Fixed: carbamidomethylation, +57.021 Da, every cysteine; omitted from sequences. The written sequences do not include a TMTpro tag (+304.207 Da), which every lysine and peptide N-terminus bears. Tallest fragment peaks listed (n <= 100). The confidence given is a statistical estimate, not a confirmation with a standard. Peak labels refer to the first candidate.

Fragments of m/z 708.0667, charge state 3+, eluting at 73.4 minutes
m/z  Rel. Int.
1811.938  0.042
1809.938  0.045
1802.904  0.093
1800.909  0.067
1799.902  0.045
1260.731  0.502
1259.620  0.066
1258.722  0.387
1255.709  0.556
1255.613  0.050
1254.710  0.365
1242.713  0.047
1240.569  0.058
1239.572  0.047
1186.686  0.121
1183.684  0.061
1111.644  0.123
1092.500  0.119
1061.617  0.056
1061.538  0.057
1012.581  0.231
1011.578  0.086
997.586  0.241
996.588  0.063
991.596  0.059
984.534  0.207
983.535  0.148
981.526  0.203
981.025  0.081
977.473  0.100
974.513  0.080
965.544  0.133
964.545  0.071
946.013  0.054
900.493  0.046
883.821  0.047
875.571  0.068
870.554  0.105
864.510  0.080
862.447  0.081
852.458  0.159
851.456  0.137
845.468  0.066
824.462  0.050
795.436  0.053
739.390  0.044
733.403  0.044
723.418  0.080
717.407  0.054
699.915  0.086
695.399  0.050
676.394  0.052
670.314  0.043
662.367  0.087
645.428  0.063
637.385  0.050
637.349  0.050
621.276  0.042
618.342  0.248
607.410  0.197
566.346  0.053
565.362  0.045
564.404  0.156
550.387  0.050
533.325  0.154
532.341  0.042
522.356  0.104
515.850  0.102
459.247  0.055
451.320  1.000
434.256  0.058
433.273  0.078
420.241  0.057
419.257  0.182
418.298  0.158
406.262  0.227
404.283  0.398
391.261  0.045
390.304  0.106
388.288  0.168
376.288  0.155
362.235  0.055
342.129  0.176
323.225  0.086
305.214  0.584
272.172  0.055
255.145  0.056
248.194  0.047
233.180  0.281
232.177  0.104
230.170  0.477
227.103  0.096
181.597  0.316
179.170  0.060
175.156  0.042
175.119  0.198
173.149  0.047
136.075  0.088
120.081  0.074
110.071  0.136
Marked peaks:
451.320  y1
305.214  whole tag
418.298  b1
533.325  b2
1092.500  b7
390.304  a1
515.850  y3^2
977.473  b6
662.367  b3
862.447  b5
120.081  immonium F
1240.569  b8 iso1
795.436  y8^2
695.399  y6^2
1239.572  b8
733.403  b4
Shortlist: {"LDEAEDDFKK": 0.99}
Mods: only the fixed ones
Elemental formula: C76[13C]21H155N15[15N]6O30
Bond coverage: 9 of 9
Organism: Mus musculus
Observed mass: 2121.178 Da

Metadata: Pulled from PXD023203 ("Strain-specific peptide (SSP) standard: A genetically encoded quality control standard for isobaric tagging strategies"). The analysed material came from Mus musculus. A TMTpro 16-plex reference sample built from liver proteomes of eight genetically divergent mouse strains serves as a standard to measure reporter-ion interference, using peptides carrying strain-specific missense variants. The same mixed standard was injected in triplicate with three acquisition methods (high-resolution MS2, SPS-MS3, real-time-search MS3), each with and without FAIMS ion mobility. Sample conditions: material: liver; mixed channels: liver from 8 mouse strains (129S1/SvImJ, A/J, C57BL/6J, CAST/EiJ, NOD/ShiLtJ, NZO/HlLtJ, PWK/PhJ, WSB/EiJ). Digest: trypsin. Fragmentation was carried out by HCD, with Orbitrap Eclipse as the instrument.